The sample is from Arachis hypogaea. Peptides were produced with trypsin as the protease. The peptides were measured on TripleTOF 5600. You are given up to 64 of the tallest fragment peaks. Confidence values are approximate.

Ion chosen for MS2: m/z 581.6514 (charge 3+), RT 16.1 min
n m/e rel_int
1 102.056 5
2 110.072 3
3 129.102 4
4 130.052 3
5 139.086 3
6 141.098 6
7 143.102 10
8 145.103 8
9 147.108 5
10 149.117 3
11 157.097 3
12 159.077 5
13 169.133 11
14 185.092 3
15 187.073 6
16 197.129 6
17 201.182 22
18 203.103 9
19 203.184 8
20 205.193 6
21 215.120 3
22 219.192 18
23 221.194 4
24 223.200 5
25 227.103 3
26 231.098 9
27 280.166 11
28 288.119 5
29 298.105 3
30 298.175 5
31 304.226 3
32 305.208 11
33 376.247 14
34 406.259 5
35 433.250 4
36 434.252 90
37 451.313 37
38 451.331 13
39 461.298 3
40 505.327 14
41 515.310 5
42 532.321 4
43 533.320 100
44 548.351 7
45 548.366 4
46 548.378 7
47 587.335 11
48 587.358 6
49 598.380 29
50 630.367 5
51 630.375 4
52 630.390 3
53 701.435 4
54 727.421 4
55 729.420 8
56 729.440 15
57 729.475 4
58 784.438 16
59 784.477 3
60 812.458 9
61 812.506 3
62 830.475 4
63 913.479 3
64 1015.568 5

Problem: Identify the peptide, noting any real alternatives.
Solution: [+304.2054]-EVPVTEGEFK[+304.2054] - near certain

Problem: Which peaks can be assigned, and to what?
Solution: b2 (533.320), b1 (434.252), y1 (451.313), y2 (598.380), y4 (784.438), b4 (729.440), a2 (505.327), tag ion (305.208), b5-H2O (812.458), a1 (406.259), internal-PVT (298.175), b2-H2O (515.310), b3 (630.375), b5 (830.475), y3 (727.421), y5 (913.479)

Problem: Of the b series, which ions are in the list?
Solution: b1, b2, b3, b4 and b5.

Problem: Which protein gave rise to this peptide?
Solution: Cytochrome b5 heme-binding domain-containing protein (Ahy_A05g021999, A0A445CZB2), residues 170 to 179; number of other genes with the same peptide: 1.

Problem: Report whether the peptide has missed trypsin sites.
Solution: None present.